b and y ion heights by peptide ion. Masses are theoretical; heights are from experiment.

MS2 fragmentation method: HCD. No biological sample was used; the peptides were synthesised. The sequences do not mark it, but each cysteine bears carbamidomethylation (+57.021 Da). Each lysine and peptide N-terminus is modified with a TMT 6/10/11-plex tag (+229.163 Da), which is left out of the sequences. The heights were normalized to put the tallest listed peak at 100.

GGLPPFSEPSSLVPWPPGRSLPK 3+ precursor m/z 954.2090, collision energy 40
457.297|100 = b3
1363.805|71 = y10
344.213|50 = b2
1014.546|48 = b8
1080.673|45 = y8
473.328|33 = y2
682.406|24 = y10++
540.840|23 = y8++
798.471|15 = b6
885.503|14 = b7
376.276|12 = y1
924.041|11 = y15++
983.620|11 = y7
554.350|10 = b4
673.445|9 = y4
287.192|8 = b1
731.940|8 = y11++
1266.752|8 = y9
1202.665|7 = y20++
1462.873|7 = y11
1398.747|6 = b12
1285.663|5 = b11
1847.074|5 = y15
1032.078|4 = y17++
1497.815|4 = b13
633.880|3 = y9++
988.562|3 = y16++
1154.139|3 = y19++
1198.631|3 = b10
1105.612|2 = y18++

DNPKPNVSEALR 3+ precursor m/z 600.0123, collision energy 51
175.119|100 = y1
345.197|93 = b1
459.240|64 = b2
359.240|30 = y3
457.279|30 = b4++
885.479|19 = y8
562.827|18 = b6++
556.293|16 = b3
575.315|11 = y5
288.203|9 = y2
488.283|5 = y4
674.383|5 = y6
788.426|4 = y7
612.361|3 = b7++
655.877|2 = b8++
727.420|2 = y11++
913.551|1 = b4

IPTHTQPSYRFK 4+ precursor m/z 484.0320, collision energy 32
513.800|100 = y6++
628.353|77 = y8++
541.355|42 = b3
577.830|34 = y7++
343.254|22 = b1
523.344|21 = y2
339.710|19 = b4++
390.234|16 = b5++
376.276|11 = y1
454.264|11 = b6++
464.924|11 = y9+++
696.883|8 = y9++
530.958|4 = y11+++
678.414|4 = b4
747.407|3 = y10++
1026.593|3 = y6
342.869|2 = y6+++
470.928|2 = b10+++
519.951|2 = b11+++
546.306|2 = b8++
795.933|2 = y11++
421.758|1 = y4++

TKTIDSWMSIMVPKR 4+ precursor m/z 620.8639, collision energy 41
509.321|100 = b5++
175.119|81 = y1
552.837|51 = b6++
645.877|40 = b7++
754.913|38 = b9++
629.430|34 = y3
732.407|30 = y10++
395.265|19 = b3++
859.539|19 = y5
315.218|15 = y3++
451.807|13 = b4++
530.331|13 = y7++
1059.655|13 = y7
344.742|11 = b2++
728.498|11 = y4
789.920|11 = y11++
364.753|9 = y4++
430.273|9 = y5++
486.815|9 = y6++
595.851|9 = y8++
769.445|9 = b14+++
331.218|6 = b1
811.455|6 = b10++
1190.695|6 = y8
688.891|4 = y9++
846.462|4 = y12++
876.975|4 = b11++
972.623|4 = y6
1017.634|4 = b5
717.413|2 = y14+++
896.986|2 = y13++
1463.806|2 = y10

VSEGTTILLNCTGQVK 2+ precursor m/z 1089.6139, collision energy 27
376.276|100 = y1
917.514|76 = b7
1030.598|59 = b8
1035.545|53 = y7
329.239|51 = b1
1148.630|49 = y8
545.313|44 = b3
1143.682|44 = b9
1261.714|42 = y9
921.503|34 = y6
475.344|32 = y2
804.430|30 = b6
660.424|29 = y4
703.382|21 = b5
761.472|18 = y5
416.271|15 = b2
1257.725|14 = b10
1374.798|10 = y10
603.403|9 = y3
1475.845|9 = y11
1633.914|8 = y13
602.335|7 = b4
925.498|6 = y15++
1849.989|5 = y15
1417.756|4 = b11

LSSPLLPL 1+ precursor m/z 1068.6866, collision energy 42
517.318|100 = b3
430.286|83 = b2
343.254|75 = b1
727.455|30 = b5
229.155|27 = y2
552.376|21 = y5
614.371|10 = b4
840.539|2 = b6
342.239|1 = y3
455.323|1 = y4

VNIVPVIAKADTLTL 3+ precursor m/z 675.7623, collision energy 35
556.366|100 = b3
655.434|97 = b4
790.003|37 = b11++
443.282|30 = b2
696.971|29 = b9++
840.527|27 = b12++
851.555|27 = b6
233.150|23 = y2
1061.640|12 = y8
897.069|11 = b13++
329.239|10 = b1
732.489|10 = b10++
1370.846|9 = y11
990.603|7 = y7
1174.724|7 = y9
132.102|6 = y1
964.639|2 = b7
346.234|1 = y3

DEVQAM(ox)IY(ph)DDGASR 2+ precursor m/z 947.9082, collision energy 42
390.210|100 = y4
474.240|63 = b2
345.197|43 = b1
505.237|35 = y5
701.367|34 = b4
175.119|33 = y1
573.308|32 = b3
772.404|20 = b5
262.151|8 = y2
333.188|4 = y3
620.263|3 = y6
919.439|3 = b6
976.377|3 = y8
863.293|2 = y7

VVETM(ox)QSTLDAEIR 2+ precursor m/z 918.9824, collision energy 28
488.283|100 = y4
329.239|67 = b1
288.203|50 = y2
428.307|33 = b2
557.350|33 = b3
1349.682|33 = b10
175.119|17 = y1
1508.726|17 = y13

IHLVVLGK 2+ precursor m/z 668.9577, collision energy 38
343.254|100 = b1
480.313|98 = b2
744.518|92 = y5
645.450|85 = y4
433.297|80 = y2
546.381|69 = y3
593.397|64 = b3
692.466|57 = b4
994.661|57 = y7
857.602|55 = y6
791.534|39 = b5
376.276|26 = y1
904.618|20 = b6
481.323|14 = b7++
497.834|14 = y7++
346.736|8 = b4++

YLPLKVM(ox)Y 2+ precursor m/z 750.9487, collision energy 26
506.318|100 = b2
995.580|62 = y6
393.234|54 = b1
586.894|51 = b6++
660.412|40 = b7++
537.360|30 = b5++
1108.664|20 = y7
716.454|9 = b4
785.443|6 = y4
498.293|5 = y6++
554.836|5 = y7++
329.117|3 = y2
1172.781|3 = b6
428.185|2 = y3
603.370|2 = b3
898.527|2 = y5
1073.712|2 = b5